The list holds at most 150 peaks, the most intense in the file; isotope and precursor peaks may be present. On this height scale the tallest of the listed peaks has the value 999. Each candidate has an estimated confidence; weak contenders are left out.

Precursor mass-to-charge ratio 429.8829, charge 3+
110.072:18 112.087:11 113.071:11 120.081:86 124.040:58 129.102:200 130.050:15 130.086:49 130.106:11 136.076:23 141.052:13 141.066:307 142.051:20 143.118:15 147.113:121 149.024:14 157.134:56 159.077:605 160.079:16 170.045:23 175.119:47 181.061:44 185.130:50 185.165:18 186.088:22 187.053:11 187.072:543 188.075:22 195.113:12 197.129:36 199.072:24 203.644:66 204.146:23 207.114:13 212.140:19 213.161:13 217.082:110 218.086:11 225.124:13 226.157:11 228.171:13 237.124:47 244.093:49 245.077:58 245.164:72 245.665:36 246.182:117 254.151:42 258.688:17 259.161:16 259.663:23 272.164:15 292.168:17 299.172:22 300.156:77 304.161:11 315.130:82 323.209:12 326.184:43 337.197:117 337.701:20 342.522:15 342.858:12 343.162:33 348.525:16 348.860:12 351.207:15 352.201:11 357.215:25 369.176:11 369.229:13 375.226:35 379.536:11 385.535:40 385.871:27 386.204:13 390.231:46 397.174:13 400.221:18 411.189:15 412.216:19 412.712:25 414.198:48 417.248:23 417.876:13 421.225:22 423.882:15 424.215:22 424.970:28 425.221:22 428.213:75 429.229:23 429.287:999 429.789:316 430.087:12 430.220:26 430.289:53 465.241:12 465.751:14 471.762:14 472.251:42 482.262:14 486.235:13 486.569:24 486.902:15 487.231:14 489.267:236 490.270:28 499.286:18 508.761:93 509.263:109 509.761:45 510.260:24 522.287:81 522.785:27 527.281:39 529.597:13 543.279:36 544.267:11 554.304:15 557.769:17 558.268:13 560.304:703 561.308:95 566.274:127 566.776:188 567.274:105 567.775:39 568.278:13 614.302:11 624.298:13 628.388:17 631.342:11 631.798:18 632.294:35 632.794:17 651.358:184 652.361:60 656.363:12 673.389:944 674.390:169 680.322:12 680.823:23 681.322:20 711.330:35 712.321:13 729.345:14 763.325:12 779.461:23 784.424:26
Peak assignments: 175.119 y1+ +R, 304.161 y2+ +E, 417.248 y3+ +L, 554.304 y4+ +H, 651.358 y5+ +P, 326.184 y5++, 779.461 y6+ +K, 390.231 y6++, 471.762 y7++ +Y, 522.287 y8++ +T, 348.525 y8+++, 245.077 b2+ +DE, 400.221 y3-NH3+, 217.082 a2+, 423.882 precursor-H2O+++, 424.215 precursor-NH3+++, 110.072 imm. H, 112.087 imm. R-NH3, 136.076 imm. Y, 218.086 a2+ iso1, 348.860 y8+++ iso1, 522.785 y8++ iso1, 652.361 y5+ iso1
Ranked matches:
  DETYKPHLER, fairly high
PTMs: none; Elemental formula: C56H86N16O19; Monoisotopic mass: 1286.6255 Da; Mass error: +1.1 ppm; Cleavages seen: 8 of 9
Probable second peptide in the scan: GELANEVK [z=2] - 147.113 y1+, 187.072 b2+, 246.182 y2+, 300.156 b3+, 375.226 y3+, 489.267 y4+, 560.304 y5+, 673.389 y6+

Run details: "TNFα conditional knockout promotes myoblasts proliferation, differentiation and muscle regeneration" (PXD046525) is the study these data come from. The sample is from Mus musculus. Conditions of this sample: material: primary myoblasts; genotype: floxed control (Tnf flox); time: 2 days differentiation; extract: nuclear protein fraction. Enzyme used for proteolysis: trypsin. MS instrument: Orbitrap Exploris 480 | fragmentation: HCD.